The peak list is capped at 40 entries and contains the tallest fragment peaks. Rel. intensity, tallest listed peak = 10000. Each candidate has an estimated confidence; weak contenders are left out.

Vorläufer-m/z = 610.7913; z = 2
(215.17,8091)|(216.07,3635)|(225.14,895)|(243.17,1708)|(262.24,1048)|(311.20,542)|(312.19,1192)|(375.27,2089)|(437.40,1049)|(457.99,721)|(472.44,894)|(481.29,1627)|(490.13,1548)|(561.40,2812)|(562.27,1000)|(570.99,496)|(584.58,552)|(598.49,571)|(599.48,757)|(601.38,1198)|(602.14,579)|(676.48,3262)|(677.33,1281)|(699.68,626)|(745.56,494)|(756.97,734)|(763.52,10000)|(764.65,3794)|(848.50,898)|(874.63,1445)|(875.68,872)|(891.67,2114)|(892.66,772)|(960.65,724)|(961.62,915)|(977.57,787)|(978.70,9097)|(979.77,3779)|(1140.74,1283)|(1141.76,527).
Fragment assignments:
* 262.24 = y2+ +SR
* 375.27 = y3+ +L
* 561.40 = y5+ +AD
* 676.48 = y6+ +D
* 763.52 = y7+ +S
* 891.67 = y8+ +Q
* 978.70 = y9+ +S
* 243.17 = b2+ +EI
* 472.44 = y4-H2O+
* 745.56 = y7-H2O+
* 437.40 = y8-H2O++
* 960.65 = y9-H2O+
* 961.62 = y9-NH3+
* 225.14 = b2-H2O+
* 312.19 = b3-H2O+
* 215.17 = a2+
* 490.13 = y4+ or y9++
* 562.27 = y5+ iso1
* 677.33 = y6+ iso1
* 764.65 = y7+ iso1
* 892.66 = y8+ iso1
* 979.77 = y9+ iso1
Leading candidate: EISQSDADLSR
Assignment confidence: very high, 99%
Calculated monoisotopic mass: 1219.5681 Da | Precursor error: -0.0 ppm | Cleavages seen: 7 of 10 | Order not fixed by the main ion series: E1-I2, A7-D8, S10-R11

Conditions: The sample is from Arabidopsis thaliana. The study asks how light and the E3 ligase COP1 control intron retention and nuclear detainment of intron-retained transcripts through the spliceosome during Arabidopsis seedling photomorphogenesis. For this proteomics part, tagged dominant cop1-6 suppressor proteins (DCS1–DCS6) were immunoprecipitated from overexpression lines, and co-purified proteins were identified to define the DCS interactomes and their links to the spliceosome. The sample: genotype: DCS4 overexpression (Flag tag); treatment: immunoprecipitation bait DCS4 (Flag tag). The sample was digested using trypsin. MS2 spectra: HCD, acquired on Orbitrap Fusion. Low-resolution MS/MS; allow 0.5 m/z on fragment masses.